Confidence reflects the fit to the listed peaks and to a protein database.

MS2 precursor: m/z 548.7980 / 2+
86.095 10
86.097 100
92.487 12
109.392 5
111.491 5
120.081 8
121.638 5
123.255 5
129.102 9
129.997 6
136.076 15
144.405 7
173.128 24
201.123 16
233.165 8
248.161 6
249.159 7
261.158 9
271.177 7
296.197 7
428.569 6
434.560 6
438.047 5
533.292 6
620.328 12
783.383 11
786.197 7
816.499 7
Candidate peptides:
1. ISLYSGDITK [almost certain]
PTMs: none
Mass error: +0.2 ppm
Share of listed intensity explained: 62%
Bond coverage: 5 of 9
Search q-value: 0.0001
Fragment matches: L/I immonium (86.097), a(2) (173.128), b(2) (201.123), Y immonium (136.076), y(6) (620.328), y(7) (783.383), y(1)-H2O (129.102), b(3)-H2O (296.197), y(2) (248.161), y(5) (533.292)

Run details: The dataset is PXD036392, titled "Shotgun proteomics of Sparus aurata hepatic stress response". Sample source (organism): Sparus aurata. Sample details: material: liver; trial: hypoxia; time: 48 h. Peptides were generated by digestion with trypsin. The spectra were recorded on Q Exactive.